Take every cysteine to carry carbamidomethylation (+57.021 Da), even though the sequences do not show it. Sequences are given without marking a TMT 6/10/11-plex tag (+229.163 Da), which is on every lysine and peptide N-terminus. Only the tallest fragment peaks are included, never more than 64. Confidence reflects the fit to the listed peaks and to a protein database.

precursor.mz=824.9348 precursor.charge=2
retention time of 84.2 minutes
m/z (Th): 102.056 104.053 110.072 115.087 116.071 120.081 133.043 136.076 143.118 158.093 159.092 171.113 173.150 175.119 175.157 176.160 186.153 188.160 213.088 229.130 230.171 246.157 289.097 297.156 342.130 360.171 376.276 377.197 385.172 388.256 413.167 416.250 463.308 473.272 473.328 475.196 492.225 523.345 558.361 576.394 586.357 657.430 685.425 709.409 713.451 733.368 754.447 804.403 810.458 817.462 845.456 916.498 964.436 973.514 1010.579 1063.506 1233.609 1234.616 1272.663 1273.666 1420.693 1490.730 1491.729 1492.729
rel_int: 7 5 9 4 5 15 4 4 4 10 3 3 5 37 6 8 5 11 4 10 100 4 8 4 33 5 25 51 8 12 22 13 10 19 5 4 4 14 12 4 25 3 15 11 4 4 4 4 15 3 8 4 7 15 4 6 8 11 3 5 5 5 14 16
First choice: WGLVCAGLADMAR
P(correct): 0.99
Molecular formula: C69[13C]4H118N19[15N]O19S2
Monoisotopic mass: 1647.8428 Da
Precursor mass error: +7.4 ppm
Backbone bonds with an ion: 11 of 12
Precursor neutral mass: 1647.855 Da
Order not fixed by the main ion series: L8-A9
Marked peaks:
| m/z | ion |
|---|---|
| 230.17 | whole tag |
| 377.20 | y3 |
| 175.12 | y1 |
| 586.36 | b3 |
| 473.27 | b2 |
| 685.43 | b4 |
| 973.51 | b7 |
| 416.25 | b1 |
| 558.36 | a3 |
| 388.26 | a1 |
| 1234.62 | y12 M+1 |
| 229.13 | y2-NH3 |
| 158.09 | y1-NH3 |
| 845.46 | b5 |
| 289.10 | CAG internal |
| 1233.61 | y12 |
| 964.44 | y9 |
| 1063.51 | y10 |
| 104.05 | imm. M |
| 360.17 | y3-NH3 |
| 1273.67 | b10 M+1 |
| 475.20 | y4-NH3 |
| 733.37 | y7 |
| 916.50 | b6 |
| 133.04 | imm. C(cam) |
| 246.16 | y2 |
| 804.40 | y8 |
| 143.12 | GL-CO internal |
| 492.23 | y4 |
| 657.43 | a4 |
| 817.46 | a5 |
| 159.09 | imm. W |
| 1272.66 | b10 |
| 171.11 | GL internal |

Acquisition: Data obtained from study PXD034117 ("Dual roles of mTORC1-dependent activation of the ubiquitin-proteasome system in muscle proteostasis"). The biological material was derived from Mus musculus. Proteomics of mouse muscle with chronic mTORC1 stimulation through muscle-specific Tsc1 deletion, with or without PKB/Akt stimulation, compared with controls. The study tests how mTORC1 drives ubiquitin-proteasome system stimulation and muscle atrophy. The sample: material: skeletal muscle. Proteolysis: trypsin. Instrument of acquisition: Q Exactive HF.